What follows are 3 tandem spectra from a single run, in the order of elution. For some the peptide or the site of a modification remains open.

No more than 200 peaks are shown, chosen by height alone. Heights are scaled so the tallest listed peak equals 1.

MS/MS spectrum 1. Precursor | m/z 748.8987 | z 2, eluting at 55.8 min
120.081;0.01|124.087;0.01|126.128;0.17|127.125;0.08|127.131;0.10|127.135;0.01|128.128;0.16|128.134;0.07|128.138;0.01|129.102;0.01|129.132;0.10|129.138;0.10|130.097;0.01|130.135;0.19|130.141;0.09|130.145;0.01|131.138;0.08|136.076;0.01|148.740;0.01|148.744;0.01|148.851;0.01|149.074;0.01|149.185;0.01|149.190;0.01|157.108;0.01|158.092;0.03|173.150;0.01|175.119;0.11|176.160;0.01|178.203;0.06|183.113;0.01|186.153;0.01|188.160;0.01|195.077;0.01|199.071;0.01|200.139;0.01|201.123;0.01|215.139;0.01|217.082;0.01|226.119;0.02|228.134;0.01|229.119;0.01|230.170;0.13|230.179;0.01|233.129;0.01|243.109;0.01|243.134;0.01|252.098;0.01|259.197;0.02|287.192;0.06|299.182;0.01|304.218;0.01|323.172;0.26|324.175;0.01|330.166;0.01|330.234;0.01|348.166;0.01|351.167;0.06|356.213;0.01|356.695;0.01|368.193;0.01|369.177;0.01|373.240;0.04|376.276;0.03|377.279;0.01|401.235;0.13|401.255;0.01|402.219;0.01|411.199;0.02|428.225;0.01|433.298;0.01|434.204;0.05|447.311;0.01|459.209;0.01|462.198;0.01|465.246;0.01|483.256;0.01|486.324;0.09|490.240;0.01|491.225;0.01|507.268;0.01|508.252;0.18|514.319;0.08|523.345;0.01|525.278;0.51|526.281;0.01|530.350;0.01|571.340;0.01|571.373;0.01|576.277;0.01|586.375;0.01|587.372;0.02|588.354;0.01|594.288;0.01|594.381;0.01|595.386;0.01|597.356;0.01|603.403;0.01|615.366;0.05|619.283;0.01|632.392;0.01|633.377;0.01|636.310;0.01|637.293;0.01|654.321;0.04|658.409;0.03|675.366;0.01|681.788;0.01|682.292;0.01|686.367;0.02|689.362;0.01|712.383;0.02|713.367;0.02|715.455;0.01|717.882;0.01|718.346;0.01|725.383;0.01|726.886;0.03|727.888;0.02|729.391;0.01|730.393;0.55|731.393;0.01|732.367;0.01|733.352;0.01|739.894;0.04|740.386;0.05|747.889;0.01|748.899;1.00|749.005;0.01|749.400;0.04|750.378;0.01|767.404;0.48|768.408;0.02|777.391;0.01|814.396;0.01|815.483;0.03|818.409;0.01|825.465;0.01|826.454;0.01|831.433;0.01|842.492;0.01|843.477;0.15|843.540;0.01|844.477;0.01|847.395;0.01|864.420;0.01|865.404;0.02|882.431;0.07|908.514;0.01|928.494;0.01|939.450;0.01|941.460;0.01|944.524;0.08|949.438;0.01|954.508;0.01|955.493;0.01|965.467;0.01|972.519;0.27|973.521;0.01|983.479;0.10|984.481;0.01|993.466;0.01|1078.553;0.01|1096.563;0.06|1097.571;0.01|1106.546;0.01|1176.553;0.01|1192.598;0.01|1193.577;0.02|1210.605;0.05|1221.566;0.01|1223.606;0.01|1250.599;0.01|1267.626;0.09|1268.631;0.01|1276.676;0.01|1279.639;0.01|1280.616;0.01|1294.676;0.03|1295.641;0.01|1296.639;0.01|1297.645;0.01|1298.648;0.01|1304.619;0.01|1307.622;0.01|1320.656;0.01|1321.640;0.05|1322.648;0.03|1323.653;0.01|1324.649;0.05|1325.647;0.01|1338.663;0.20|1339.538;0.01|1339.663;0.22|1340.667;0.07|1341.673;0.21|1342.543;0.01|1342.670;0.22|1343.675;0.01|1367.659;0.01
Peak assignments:
  175.119 y1 +R
  428.225 y4 +N[-17.0265]GV
  525.278 y5 +P
  654.321 y6 +E
  767.404 y7 +L
  882.431 y8 +D
  983.479 y9 +T
  1096.563 y10 +L
  1210.605 y11 +N
  287.192 b1 +[+229.1629]-G
  401.235 b2 +N
  514.319 b3 +L
  615.366 b4 +T
  730.393 b5 +D
  843.477 b6 +L
  972.519 b7 +E
  1223.606 b10 +PN[-17.0265]G
  157.108 y1-H2O
  158.092 y1-NH3
  411.199 y4-NH3
  508.252 y5-NH3
  636.310 y6-H2O
  637.293 y6-NH3
  864.420 y8-H2O
  865.404 y8-NH3
  965.467 y9-H2O
  1078.553 y10-H2O
  1192.598 y11-H2O
  1193.577 y11-NH3
  597.356 b4-H2O
  712.383 b5-H2O
  713.367 b5-NH3
  825.465 b6-H2O
  826.454 b6-NH3
  954.508 b7-H2O
  955.493 b7-NH3
  259.197 a1
  373.240 a2
  486.324 a3
  587.372 a4
  815.483 a6
  944.524 a7
  739.894 precursor-H2O++
  740.386 precursor-NH3++
  748.899 precursor++
  195.077 int(PN[-17.0265])
  199.071 int(TD-H2O)
  200.139 int(NL-CO)
  201.123 int(DL-CO)
  215.139 int(LT)
  217.082 int(TD)
  228.134 int(NL)
  229.119 int(DL)
  243.134 int(LE)
  252.098 int(PN[-17.0265]G)
  330.166 int(LTD)
  351.167 int(PN[-17.0265]GV)
  459.209 int(TDLE)
  230.170 whole tag
  126.128 tag reporter
  127.125 tag reporter
  127.131 tag reporter
  127.135 tag reporter
  128.128 tag reporter
  128.134 tag reporter
  128.138 tag reporter
  129.132 tag reporter
  129.138 tag reporter
  130.135 tag reporter
  130.141 tag reporter
  130.145 tag reporter
  131.138 tag reporter
  526.281 y5 iso1
  731.393 b5 iso1
  749.400 precursor++ iso1
  768.408 y7 iso1
  844.477 b6 iso1
  973.521 b7 iso1
  984.481 y9 iso1
  1097.571 y10 iso1
Proposed peptide: [+229.1629]-GNLTDLEPN[-17.0265]GVR
Assignment confidence: 70%

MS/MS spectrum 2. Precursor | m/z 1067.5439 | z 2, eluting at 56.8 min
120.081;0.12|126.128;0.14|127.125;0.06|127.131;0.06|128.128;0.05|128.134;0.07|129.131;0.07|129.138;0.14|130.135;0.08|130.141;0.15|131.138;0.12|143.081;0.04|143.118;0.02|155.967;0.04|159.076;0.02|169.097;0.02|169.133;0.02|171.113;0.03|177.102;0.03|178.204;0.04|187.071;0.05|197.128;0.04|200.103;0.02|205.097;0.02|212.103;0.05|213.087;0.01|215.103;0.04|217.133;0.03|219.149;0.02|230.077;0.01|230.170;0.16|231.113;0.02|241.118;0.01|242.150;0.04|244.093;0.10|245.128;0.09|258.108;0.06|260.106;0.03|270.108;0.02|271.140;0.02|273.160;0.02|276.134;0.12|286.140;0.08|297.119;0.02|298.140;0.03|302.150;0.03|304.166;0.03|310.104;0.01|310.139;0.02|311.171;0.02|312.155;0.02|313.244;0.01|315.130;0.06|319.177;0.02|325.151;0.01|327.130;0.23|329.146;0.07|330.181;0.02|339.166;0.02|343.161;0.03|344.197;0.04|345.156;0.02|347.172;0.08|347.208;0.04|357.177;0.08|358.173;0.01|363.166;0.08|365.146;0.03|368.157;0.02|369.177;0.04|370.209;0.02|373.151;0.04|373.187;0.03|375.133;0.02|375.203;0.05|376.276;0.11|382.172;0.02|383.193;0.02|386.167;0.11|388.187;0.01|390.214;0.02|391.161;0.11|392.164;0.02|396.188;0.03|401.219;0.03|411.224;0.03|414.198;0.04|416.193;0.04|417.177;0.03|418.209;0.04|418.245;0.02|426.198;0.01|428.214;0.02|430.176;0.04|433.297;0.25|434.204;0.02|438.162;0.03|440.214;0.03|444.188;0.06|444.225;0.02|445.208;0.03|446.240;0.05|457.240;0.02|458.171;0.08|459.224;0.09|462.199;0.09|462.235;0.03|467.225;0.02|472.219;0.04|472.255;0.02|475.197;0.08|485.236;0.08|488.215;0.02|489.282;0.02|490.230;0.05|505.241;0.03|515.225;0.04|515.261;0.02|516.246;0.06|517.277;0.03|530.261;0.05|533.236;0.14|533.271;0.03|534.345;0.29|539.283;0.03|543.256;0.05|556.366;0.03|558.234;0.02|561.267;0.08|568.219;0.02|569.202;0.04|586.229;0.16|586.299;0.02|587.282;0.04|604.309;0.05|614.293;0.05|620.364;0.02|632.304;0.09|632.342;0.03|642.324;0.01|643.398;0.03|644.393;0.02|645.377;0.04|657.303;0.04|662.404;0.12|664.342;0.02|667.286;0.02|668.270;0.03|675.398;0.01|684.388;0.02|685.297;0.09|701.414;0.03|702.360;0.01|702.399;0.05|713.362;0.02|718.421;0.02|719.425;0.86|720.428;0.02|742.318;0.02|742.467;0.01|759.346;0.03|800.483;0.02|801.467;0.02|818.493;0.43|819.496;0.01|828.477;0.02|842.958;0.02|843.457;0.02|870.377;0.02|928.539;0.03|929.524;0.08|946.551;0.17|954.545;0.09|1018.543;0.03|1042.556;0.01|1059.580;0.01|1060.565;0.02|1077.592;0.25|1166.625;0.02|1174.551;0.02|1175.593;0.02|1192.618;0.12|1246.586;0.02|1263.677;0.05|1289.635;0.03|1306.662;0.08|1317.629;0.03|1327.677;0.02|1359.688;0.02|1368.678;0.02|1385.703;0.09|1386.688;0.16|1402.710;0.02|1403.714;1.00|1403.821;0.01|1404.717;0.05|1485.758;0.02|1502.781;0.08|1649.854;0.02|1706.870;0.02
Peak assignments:
  376.276 y1 +K[+229.1629]
  433.297 y2 +G
  534.345 y3 +T
  662.404 y4 +Q
  719.425 y5 +G
  818.493 y6 +V
  946.551 y7 +Q
  1077.592 y8 +M
  1192.618 y9 +D
  1306.662 y10 +N
  1403.714 y11 +P
  702.360 y11++
  1502.781 y12 +V
  1649.854 y13 +F
  1706.870 y14 +G
  143.081 b2 +AA
  242.150 b3 +V
  357.177 b4 +D
  428.214 b5 +A
  485.236 b6 +G
  632.304 b7 +F
  644.393 y4-H2O
  645.377 y4-NH3
  701.414 y5-H2O
  702.399 y5-NH3
  800.483 y6-H2O
  801.467 y6-NH3
  928.539 y7-H2O
  929.524 y7-NH3
  1059.580 y8-H2O
  1060.565 y8-NH3
  1175.593 y9-NH3
  1289.635 y10-NH3
  1385.703 y11-H2O
  1386.688 y11-NH3
  1485.758 y12-NH3
  339.166 b4-H2O
  467.225 b6-H2O
  614.293 b7-H2O
  713.362 b8-H2O
  457.240 a6
  604.309 a7
  143.118 int(AV-CO)
  159.076 int(TG)
  169.133 int(VP-CO)
  171.113 int(AV)
  177.102 int(GF-CO)
  187.071 int(DA)
  197.128 int(VP)
  205.097 int(GF)
  212.103 int(PN)
  215.103 int(VD)
  230.077 int(ND)
  244.093 int(DAG)
  260.106 int(MQ)
  276.134 int(AGF)
  286.140 int(AVD)
  304.166 int(GFV)
  311.171 int(VPN)
  327.130 int(PND)
  343.161 int(VDAG)
  344.197 int(FVP)
  375.133 int(DMQ)
  375.203 int(AGFV)
  391.161 int(DAGF)
  401.219 int(GFVP)
  416.193 int(MQVG)
  426.198 int(VPND)
  458.171 int(PNDM)
  586.229 int(PNDMQ)
  685.297 int(PNDMQV)
  120.081 Imm-F
  230.170 whole tag
  126.128 tag reporter
  127.125 tag reporter
  127.131 tag reporter
  128.128 tag reporter
  128.134 tag reporter
  129.131 tag reporter
  129.138 tag reporter
  130.135 tag reporter
  130.141 tag reporter
  131.138 tag reporter
  392.164 int(DAGF) iso1
  720.428 y5 iso1
  819.496 y6 iso1
  1404.717 y11 iso1
Proposed peptide: AAVDAGFVPNDMQVGQTGK[+229.1629]
Assignment confidence: 95%
Intensity explained: 68%
Order not shown by the fragments: none

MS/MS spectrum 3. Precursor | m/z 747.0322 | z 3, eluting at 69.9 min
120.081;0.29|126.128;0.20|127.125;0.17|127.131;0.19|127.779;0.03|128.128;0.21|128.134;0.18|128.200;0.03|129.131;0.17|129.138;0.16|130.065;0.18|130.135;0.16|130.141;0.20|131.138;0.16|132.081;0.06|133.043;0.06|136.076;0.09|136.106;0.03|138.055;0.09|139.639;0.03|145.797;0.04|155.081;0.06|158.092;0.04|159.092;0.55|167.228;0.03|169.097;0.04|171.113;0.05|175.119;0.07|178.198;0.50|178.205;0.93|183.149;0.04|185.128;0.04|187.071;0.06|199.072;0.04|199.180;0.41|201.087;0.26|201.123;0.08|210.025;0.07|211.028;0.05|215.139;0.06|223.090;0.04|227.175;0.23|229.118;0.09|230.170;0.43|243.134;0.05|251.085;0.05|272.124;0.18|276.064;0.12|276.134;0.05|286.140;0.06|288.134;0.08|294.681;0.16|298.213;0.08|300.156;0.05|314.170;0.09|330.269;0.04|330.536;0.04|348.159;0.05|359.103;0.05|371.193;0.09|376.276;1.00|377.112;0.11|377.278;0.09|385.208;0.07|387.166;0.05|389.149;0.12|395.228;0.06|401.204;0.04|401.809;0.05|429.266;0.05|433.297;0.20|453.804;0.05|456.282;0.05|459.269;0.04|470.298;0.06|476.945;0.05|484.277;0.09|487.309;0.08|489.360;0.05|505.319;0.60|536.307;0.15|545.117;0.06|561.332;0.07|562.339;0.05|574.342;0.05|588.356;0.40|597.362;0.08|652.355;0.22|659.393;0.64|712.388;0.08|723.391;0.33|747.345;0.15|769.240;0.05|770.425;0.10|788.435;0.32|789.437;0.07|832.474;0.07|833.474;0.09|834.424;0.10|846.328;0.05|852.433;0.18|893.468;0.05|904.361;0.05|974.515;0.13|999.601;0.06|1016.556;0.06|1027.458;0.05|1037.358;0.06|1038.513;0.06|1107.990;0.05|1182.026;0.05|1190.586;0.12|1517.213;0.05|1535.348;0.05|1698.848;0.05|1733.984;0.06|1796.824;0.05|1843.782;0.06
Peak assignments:
  376.276 y1 +K[+229.1629]
  505.319 y2 +E
  652.355 y3 +M[+15.9949]
  723.391 y4 +A
  852.433 y5 +E
  1038.513 y6 +W
  227.175 b2 +LL
  298.213 b3 +A
  597.362 b6 +EAV
  712.388 b7 +D
  487.309 y2-H2O
  588.356 y3-CH4SO
  659.393 y4-CH4SO
  788.435 y5-CH4SO
  834.424 y5-H2O
  974.515 y6-CH4SO
  1190.586 y8-CH4SO
  199.180 a2
  272.124 int(AEA)
  286.140 int(AVD)
  300.156 int(EAV)
  314.170 int(LAE)
  359.103 int(C[+57.0215]DT-H2O)
  371.193 int(AEAV)
  377.112 int(C[+57.0215]DT)
  385.208 int(LAEA)
  387.166 int(WEA)
  389.149 int(DLC[+57.0215])
  133.043 Imm-C(cam)
  159.092 Imm-W
  230.170 whole tag
  126.128 tag reporter
  127.125 tag reporter
  127.131 tag reporter
  128.128 tag reporter
  128.134 tag reporter
  129.131 tag reporter
  129.138 tag reporter
  130.135 tag reporter
  130.141 tag reporter
  131.138 tag reporter
  377.278 y1 iso1
  789.437 y5-CH4SO iso1
Proposed peptide: LLAEAVDLC[+57.0215]DTWEAM[+15.9949]EK[+229.1629]
Assignment confidence: 99%
Intensity explained: 58%
Order not shown by the fragments: E4-V6, L8-T11

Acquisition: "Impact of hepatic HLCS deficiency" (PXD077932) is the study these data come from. The sample derives from Mus musculus. Sample details: run type: fraction series; material: liver; genotype: Hlcs floxed; time: 24 h fasted; tmt mix: eGFP-injected control and iCre-injected Hlcs liver knockout; fraction: 19. Proteins were digested with trypsin. Which instrument and fragmentation? Orbitrap Fusion Lumos and HCD.